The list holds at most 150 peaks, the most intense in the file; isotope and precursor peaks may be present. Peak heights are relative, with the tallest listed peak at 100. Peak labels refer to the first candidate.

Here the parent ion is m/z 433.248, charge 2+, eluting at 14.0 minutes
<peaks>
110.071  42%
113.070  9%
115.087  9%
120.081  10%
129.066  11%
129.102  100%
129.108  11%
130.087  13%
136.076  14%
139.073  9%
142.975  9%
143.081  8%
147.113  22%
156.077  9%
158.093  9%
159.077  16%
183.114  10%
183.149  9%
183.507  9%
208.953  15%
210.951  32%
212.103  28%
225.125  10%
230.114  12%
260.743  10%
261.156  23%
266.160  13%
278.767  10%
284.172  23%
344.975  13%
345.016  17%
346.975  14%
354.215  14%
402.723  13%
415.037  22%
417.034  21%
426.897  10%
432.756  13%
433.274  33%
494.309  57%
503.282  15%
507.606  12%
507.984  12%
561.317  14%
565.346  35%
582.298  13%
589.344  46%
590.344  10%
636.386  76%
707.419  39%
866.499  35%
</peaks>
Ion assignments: 147.113 = y1+, 284.172 = y2+, 494.309 = y4+, 565.346 = y5+, 636.386 = y6+, 707.419 = y7+, 354.215 = y7++, 159.077 = b2+, 230.114 = b3+, 129.102 = y1-H2O+, 130.087 = y1-NH3+, 266.160 = y2-H2O+, 212.103 = b3-H2O+, 110.071 = imm. H
Top candidate: ASAAAPLHK
Reliability: 0.99
Modified residues: none | Matched intensity: 47% | Backbone bonds with an ion: 6 of 8 | Protein: Tensin-1 (TNS1, Q9HBL0) | Protein positions: 847-855 | Organism: Homo sapiens | Neutral mass: 864.481 Da | Stretches of unproven order: A1-S2, P6-L7

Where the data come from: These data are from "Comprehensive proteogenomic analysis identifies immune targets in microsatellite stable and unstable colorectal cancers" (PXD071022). Organism of origin: Homo sapiens. Recorded for this sample: material: primary tumor tissue (colon); clinical group: colorectal adenocarcinoma; extract: HLA class I peptides (W6/32 immunoprecipitation). Note that the peptides were measured with no protease digestion. Instrument for these spectra: Orbitrap Ascend.